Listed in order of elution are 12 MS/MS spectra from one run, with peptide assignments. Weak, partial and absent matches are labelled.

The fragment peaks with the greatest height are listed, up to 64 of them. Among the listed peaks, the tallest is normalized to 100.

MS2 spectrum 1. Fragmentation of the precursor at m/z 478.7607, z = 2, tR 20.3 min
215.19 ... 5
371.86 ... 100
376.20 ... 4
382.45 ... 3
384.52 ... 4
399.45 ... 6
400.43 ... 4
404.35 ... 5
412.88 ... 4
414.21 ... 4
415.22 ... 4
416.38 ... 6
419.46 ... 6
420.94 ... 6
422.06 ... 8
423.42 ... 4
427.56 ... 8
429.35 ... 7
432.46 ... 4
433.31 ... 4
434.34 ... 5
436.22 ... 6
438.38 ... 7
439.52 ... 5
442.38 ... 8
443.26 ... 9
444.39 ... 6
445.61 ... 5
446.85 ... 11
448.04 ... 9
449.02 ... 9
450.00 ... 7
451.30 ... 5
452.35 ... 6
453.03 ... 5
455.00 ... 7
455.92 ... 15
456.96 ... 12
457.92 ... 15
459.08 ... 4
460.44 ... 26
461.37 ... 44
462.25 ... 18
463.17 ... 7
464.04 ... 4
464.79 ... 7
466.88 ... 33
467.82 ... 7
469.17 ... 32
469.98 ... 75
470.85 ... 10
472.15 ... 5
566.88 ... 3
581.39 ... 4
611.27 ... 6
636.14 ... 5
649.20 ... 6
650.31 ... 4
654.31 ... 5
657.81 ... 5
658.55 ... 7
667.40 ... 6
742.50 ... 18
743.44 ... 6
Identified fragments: -
Proposed sequence: no reliable match

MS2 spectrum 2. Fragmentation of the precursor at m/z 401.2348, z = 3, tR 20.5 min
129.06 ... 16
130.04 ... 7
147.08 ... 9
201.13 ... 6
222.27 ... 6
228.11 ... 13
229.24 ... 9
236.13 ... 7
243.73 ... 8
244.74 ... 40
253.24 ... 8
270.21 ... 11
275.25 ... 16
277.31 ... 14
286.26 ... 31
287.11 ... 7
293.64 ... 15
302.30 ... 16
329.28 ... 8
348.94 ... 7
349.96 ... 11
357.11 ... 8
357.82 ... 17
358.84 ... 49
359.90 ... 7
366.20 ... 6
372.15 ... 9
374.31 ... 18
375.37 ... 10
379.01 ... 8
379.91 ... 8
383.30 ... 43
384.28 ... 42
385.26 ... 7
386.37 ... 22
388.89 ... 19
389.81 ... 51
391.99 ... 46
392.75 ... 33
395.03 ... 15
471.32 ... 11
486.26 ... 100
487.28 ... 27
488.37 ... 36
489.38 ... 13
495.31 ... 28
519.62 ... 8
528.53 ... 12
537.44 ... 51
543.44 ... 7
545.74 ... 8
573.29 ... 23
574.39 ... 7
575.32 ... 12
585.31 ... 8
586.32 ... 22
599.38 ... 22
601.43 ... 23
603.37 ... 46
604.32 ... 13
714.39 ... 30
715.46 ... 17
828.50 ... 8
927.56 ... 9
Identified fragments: 147.08: y(1), 275.25: y(2), 374.31: y(3), 358.84: y(6)^2, 486.26: b(4), 243.73: b(4)^2, 828.50: b(7), 927.56: b(8), 528.53: b(9)^2, 129.06: a(1) or y(1)-H2O, 601.43: y(5) or b(5)
Proposed sequence: RTIDDNLVKK
Match confidence: 90%
Next best: LRSEIDNVKK 5%
The evidence is split between these peptides.
Mods: none
Bonds covered: 4 of 9
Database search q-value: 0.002

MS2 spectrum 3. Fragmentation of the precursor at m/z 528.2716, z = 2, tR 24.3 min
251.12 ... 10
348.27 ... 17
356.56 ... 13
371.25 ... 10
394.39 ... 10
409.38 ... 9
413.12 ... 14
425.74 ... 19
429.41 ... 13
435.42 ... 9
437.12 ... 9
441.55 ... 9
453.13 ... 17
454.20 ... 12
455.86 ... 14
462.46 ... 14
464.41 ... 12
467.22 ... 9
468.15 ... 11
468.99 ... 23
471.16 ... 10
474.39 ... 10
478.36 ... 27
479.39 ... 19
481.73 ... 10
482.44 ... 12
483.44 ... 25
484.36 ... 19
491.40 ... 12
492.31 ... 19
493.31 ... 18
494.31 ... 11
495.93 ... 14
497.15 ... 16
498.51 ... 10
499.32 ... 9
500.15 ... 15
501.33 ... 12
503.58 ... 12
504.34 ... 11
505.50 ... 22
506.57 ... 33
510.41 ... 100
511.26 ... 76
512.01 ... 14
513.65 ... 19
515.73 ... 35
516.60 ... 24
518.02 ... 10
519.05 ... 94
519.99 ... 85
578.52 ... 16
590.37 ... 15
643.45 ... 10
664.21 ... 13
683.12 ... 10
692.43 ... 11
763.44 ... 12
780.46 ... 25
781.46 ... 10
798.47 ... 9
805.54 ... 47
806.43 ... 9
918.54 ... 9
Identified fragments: 478.36: y(4), 692.43: y(6), 805.54: y(7), 918.54: y(8), 251.12: b(2), 578.52: b(5), 780.46: b(7), 519.05: prec-H2O^2, 781.46: b(7)+i, 806.43: y(7)+i
Proposed sequence: HILVDSDEK
Match confidence: 60%

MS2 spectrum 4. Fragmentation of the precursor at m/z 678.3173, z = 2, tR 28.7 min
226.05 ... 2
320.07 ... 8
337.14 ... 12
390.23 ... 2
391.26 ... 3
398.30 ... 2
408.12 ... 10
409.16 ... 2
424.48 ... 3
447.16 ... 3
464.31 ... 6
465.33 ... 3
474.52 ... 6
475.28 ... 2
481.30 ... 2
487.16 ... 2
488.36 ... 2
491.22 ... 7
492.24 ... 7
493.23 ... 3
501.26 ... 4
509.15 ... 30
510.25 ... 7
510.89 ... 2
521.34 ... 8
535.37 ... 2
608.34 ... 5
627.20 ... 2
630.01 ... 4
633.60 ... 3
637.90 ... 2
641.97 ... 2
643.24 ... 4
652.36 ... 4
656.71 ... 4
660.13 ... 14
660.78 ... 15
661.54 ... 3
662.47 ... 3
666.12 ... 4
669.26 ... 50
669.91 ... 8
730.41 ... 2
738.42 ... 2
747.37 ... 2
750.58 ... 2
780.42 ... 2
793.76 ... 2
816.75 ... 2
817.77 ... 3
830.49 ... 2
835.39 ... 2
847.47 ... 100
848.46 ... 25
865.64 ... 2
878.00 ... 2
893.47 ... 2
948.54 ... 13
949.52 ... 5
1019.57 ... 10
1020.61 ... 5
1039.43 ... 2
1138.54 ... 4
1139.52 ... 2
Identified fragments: -
Proposed sequence: unassigned

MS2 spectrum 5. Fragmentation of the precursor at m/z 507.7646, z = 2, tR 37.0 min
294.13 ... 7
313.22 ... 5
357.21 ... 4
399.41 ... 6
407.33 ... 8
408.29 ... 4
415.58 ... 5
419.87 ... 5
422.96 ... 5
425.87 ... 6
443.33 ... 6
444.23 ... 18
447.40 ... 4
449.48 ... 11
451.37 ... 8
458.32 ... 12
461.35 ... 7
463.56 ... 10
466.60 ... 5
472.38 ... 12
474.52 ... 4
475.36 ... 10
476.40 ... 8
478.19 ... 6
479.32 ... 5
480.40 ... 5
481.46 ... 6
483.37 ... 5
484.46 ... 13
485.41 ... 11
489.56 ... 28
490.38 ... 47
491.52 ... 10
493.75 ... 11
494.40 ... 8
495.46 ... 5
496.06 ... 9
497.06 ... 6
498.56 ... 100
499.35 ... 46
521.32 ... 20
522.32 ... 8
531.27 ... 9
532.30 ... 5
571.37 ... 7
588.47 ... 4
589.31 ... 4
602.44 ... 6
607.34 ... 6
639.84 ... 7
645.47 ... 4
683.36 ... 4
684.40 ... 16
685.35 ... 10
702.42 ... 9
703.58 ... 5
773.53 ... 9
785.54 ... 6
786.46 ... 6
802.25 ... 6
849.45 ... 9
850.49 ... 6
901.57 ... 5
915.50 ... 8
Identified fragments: 458.32: y(3), 571.37: y(4), 444.23: b(4), 313.22: b(3)-NH3, 498.56: prec-H2O^2
Proposed sequence: NNTNLDK(cr)K
Match confidence: 50%

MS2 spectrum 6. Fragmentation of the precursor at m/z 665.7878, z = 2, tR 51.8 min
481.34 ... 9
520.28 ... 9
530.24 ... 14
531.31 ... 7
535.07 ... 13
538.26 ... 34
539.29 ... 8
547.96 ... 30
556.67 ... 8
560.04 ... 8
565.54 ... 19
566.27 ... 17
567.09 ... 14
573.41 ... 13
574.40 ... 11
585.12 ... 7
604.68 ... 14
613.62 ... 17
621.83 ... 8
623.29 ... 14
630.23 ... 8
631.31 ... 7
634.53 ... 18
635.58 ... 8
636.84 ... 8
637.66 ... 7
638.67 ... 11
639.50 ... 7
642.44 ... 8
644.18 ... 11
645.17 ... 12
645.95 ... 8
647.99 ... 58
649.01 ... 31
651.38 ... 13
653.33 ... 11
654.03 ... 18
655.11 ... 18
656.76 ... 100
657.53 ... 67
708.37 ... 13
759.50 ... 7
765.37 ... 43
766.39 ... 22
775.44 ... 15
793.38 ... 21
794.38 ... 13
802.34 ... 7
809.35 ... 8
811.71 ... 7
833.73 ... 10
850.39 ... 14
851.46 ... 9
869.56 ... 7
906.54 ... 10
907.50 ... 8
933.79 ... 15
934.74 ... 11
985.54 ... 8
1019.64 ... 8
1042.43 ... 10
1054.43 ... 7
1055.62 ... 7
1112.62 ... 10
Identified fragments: -
Proposed sequence: no peptide assigned

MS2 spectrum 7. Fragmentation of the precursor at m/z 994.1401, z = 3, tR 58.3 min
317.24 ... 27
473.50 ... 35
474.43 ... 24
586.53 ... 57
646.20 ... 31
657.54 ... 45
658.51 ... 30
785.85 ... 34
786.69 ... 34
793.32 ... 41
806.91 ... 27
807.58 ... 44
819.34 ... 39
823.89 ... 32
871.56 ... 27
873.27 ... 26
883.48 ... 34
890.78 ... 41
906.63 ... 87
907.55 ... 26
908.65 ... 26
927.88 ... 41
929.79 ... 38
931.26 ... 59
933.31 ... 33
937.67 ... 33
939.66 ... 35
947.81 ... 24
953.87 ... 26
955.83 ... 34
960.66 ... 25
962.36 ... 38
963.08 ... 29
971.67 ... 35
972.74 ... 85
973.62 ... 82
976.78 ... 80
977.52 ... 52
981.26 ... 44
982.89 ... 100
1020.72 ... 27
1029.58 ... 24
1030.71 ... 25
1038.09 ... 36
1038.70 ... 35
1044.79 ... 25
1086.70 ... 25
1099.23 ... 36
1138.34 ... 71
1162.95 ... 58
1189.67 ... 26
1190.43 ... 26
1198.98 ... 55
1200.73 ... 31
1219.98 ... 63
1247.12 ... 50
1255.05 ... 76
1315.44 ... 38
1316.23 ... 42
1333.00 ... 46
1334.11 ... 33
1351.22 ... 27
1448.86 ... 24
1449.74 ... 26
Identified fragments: 317.24: y(3), 473.50: y(5), 586.53: y(6), 657.54: y(7), 785.85: y(8), 971.67: y(9), 1086.70: y(10), 1200.73: y(11), 823.89: y(15)^2, 937.67: y(17)^2, 981.26: y(18)^2, 1038.09: y(19)^2, 1138.34: y(21)^2, 1219.98: y(22)^2, 807.58: b(7), 906.63: b(8), 1020.72: b(9), 1448.86: b(13), 1162.95: b(20)^2, 1255.05: b(22)^2, 1333.00: b(24)^2, 871.56: y(16)-H2O^2, 907.55: b(8)+i, 1449.74: b(13)+i
Proposed sequence: DKNGQYTVNSNNLGM(ox)QNDWQALGVAAR
Match confidence: 99%
Mods: oxidation on M15
Bonds covered: 16 of 26
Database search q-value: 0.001

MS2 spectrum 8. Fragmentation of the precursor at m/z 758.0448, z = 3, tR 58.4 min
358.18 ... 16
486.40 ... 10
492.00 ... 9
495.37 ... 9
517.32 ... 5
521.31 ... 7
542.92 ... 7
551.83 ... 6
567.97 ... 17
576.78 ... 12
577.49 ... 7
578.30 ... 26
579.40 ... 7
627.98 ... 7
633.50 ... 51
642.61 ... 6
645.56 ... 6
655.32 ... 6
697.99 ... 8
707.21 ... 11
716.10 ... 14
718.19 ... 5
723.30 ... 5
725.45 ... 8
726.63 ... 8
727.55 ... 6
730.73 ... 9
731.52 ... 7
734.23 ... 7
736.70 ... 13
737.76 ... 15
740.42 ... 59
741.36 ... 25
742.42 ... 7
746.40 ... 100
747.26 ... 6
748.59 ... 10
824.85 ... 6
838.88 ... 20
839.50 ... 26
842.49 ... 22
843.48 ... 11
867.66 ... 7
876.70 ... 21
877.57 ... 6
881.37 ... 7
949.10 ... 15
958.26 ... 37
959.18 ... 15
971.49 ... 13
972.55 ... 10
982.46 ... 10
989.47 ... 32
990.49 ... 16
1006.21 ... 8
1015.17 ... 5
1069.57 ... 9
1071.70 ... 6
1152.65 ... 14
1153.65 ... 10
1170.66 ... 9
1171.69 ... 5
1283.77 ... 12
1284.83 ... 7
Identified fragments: 358.18: y(3), 521.31: y(4), 578.30: y(5), 741.36: y(6), 842.49: y(7), 989.47: y(8), 495.37: y(8)^2, 551.83: y(9)^2, 881.37: b(9), 492.00: b(10)^2, 1069.57: b(11), 1170.66: b(12), 1283.77: b(13), 642.61: b(13)^2, 716.10: b(14)^2, 876.70: b(17)^2, 958.26: b(18)^2, 1015.17: b(19)^2, 723.30: y(6)-H2O, 971.49: y(8)-H2O, 1152.65: b(12)-H2O, 576.78: b(12)-H2O^2, 633.50: b(13)-H2O^2, 949.10: b(18)-H2O^2, 1006.21: b(19)-H2O^2, 982.46: b(10) or y(18)^2, 579.40: y(5)+i, 742.42: y(6)+i, 843.48: y(7)+i, 990.49: y(8)+i, 1153.65: b(12)-H2O+i, 1171.69: b(12)+i, 1284.83: b(13)+i
Proposed sequence: IPVLGGETNTSTIM(ox)TYGYNPK
Match confidence: 99%
Mods: oxidation on M14
Bonds covered: 11 of 20
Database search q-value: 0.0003

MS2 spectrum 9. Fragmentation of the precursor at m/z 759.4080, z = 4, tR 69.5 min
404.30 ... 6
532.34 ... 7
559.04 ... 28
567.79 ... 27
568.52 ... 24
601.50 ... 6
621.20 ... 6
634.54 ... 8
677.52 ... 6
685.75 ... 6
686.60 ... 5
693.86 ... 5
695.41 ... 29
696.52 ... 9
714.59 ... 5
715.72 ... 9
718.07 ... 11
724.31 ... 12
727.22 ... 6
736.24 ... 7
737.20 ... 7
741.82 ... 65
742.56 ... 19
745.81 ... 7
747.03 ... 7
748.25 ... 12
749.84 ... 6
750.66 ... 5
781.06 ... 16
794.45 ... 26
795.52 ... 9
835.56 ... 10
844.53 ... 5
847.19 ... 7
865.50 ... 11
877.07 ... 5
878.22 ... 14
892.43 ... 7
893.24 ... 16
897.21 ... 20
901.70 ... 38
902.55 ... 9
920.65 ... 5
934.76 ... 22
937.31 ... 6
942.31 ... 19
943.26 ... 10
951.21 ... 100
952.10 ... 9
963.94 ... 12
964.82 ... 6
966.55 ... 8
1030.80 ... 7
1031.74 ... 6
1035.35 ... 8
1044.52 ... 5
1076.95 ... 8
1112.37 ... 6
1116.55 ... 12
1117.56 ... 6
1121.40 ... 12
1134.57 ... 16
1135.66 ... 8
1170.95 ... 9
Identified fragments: 404.30: y(4), 532.34: y(5), 695.41: y(6), 794.45: y(7), 865.50: y(8), 966.55: y(9), 1134.57: y(11), 567.79: y(11)^2, 1044.52: b(10), 844.53: b(16)^2, 901.70: b(17)^2, 951.21: b(18)^2, 1121.40: b(22)^2, 1170.95: b(23)^2, 835.56: b(16)-H2O^2, 696.52: y(6)+i, 795.52: y(7)+i, 1135.66: y(11)+i
Proposed sequence: TGVLNTTDIESDKVTLNVPATAVYQGISK
Match confidence: 90%
Mods: none
Bonds covered: 10 of 28
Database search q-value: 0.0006

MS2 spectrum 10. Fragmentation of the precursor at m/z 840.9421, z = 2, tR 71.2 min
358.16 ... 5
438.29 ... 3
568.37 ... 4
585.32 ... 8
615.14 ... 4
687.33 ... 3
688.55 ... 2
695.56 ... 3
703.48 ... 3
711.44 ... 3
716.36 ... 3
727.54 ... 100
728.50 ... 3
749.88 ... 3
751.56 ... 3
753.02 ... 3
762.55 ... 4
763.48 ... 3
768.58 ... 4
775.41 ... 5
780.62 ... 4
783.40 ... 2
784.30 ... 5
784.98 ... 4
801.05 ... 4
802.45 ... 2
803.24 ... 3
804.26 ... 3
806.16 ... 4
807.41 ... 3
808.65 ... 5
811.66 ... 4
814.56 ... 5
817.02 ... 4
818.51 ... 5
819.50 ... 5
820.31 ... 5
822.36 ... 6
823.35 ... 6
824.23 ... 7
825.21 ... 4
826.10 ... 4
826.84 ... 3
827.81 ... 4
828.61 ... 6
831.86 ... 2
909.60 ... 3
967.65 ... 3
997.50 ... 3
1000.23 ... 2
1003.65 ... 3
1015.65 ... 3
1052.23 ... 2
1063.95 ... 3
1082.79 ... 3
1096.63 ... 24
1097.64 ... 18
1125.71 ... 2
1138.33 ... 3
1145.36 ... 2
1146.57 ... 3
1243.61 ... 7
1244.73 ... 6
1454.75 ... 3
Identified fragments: 751.56: y(7), 1096.63: y(10), 1243.61: y(11), 727.54: y(13)^2, 438.29: b(4), 585.32: b(5), 568.37: b(5)-NH3, 1146.57: b(10)-H2O, 1097.64: y(10)+i, 1244.73: y(11)+i
Proposed sequence: INPIM(ox)PFTYAIGATR
Match confidence: 90%
Mods: oxidation on M5
Bonds covered: 4 of 14
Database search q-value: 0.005

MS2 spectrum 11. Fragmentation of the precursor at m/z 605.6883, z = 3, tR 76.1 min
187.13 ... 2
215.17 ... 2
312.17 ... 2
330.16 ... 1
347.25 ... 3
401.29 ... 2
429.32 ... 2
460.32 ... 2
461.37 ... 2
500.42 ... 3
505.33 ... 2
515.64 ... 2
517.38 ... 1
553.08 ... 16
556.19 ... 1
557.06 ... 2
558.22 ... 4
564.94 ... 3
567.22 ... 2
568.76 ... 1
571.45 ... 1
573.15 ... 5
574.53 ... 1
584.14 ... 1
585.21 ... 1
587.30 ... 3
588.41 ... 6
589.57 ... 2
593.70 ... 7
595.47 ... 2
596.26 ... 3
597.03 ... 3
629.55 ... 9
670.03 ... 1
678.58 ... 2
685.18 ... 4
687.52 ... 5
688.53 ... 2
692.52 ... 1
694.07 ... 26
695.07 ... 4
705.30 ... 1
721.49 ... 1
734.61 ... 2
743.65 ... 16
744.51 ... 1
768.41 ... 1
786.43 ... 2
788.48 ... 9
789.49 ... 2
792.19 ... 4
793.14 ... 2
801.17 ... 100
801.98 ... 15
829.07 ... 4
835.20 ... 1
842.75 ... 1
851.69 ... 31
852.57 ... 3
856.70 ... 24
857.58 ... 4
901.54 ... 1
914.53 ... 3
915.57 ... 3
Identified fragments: 587.30: y(5), 801.17: y(7), 401.29: y(7)^2, 914.53: y(8), 801.98: y(7)+i
Proposed sequence: MNKRQENLLTTLLLK
Match confidence: 70%

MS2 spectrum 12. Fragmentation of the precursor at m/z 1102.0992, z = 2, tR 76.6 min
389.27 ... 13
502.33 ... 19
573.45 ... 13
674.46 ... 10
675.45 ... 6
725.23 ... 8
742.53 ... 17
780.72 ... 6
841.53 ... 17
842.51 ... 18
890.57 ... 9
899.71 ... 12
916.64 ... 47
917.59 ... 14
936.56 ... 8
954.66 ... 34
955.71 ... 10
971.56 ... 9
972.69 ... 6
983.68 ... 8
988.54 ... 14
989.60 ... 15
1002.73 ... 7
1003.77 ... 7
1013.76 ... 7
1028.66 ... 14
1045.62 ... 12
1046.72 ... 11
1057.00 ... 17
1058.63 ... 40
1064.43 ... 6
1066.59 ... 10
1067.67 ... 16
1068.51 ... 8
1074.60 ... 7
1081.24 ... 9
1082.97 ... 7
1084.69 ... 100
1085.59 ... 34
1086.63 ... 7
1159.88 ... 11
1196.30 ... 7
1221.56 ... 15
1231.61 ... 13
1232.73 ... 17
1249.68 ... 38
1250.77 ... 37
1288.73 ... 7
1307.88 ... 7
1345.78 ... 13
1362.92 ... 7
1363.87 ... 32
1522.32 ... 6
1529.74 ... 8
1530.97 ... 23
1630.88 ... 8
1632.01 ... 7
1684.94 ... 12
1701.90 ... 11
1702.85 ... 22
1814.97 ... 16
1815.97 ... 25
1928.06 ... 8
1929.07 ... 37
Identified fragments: 389.27: y(3), 502.33: y(4), 573.45: y(5), 674.46: y(6), 916.64: y(8), 1045.62: y(9), 1249.68: y(11), 1362.92: y(12), 742.53: b(7), 841.53: b(8), 954.66: b(9), 1529.74: b(14), 1630.88: b(15), 1701.90: b(16), 1814.97: b(17), 1928.06: b(18), 1028.66: y(9)-NH3, 1231.61: y(11)-H2O, 1232.73: y(11)-NH3, 1345.78: y(12)-NH3, 1702.85: y(15)-NH3, 1815.97: y(16)-NH3, 936.56: b(9)-H2O, 1684.94: b(16)-NH3, 917.59: y(8)+i, 955.71: b(9)+i, 1250.77: y(11)+i, 1632.01: b(15)+i
Proposed sequence: VISALEEVIFGENQTALLTR
Match confidence: 99%
Mods: none
Bonds covered: 10 of 19
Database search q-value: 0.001

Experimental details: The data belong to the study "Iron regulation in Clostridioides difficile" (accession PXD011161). This sample is of Clostridioides difficile 050-P50-2011 origin. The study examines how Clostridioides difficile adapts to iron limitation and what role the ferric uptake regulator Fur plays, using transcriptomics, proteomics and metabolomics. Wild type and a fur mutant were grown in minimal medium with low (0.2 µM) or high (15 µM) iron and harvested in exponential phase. The sample: material: cells (cytoplasmic proteome); genotype: wild type; treatment: low iron; dose: 0.2 µM iron; time: exponential growth phase; medium: Clostridium difficile minimal medium (CDMM). Proteolysis: trypsin. Instrument: LTQ Orbitrap Elite, CID. Fragments were measured at unit resolution, so match them within 0.5 m/z.